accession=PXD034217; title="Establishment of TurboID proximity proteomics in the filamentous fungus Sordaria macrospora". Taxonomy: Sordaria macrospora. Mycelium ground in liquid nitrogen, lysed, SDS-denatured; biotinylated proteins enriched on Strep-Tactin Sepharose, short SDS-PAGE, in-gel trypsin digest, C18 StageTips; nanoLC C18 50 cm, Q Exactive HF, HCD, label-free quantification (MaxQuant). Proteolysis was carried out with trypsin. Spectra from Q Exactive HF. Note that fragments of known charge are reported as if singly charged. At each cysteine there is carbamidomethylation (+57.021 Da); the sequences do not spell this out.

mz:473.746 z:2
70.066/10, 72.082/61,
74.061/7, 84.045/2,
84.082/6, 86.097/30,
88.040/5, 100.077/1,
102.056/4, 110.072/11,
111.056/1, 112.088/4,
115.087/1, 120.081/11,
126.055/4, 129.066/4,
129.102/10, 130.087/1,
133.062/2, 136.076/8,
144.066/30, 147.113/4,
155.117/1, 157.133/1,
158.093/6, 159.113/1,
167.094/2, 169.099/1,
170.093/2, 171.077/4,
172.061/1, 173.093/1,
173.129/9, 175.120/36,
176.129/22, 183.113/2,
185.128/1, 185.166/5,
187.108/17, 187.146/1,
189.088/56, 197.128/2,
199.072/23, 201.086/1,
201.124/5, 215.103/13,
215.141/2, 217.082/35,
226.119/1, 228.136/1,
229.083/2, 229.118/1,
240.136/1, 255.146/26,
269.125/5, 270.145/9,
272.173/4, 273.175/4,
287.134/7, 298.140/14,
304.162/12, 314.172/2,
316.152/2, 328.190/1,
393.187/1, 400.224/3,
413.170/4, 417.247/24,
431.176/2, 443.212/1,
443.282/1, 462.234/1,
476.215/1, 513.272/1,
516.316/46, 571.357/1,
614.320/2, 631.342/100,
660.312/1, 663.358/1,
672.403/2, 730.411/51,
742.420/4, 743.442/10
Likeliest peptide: DTVDVIER
Est. probability: 0.99
Also possible: none
Chemical formula: C39H67N11O16
Calculated monoisotopic mass: 945.4767 Da
Share of listed intensity explained: 71%
Bond coverage: 6 of 7
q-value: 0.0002
Organism: Sordaria macrospora
Stretches of unproven order: D1-T2
Assigned peaks: 631.342 = y5, 72.082 = immonium V, 189.088 = a2, 730.411 = y6, 516.316 = y4, 175.120 = y1, 217.082 = b2, 86.097 = immonium L/I, 417.247 = y3, 199.072 = b2-H2O, 187.108 = int VD-CO, 298.140 = b3-H2O, 215.103 = int VD, 304.162 = y2, 173.129 = int TV-CO, 74.061 = immonium T, 287.134 = y2-NH3, 158.093 = y1-NH3, 201.124 = int TV, 88.040 = a1, 413.170 = b4-H2O, 112.088 = immonium R-NH3, 102.056 = immonium E, 400.224 = y3-NH3, 314.172 = int VDV, 183.113 = int TV-H2O, 431.176 = b4, 84.045 = immonium E-H2O, 614.320 = y5-NH3, 316.152 = b3, 328.190 = int DVI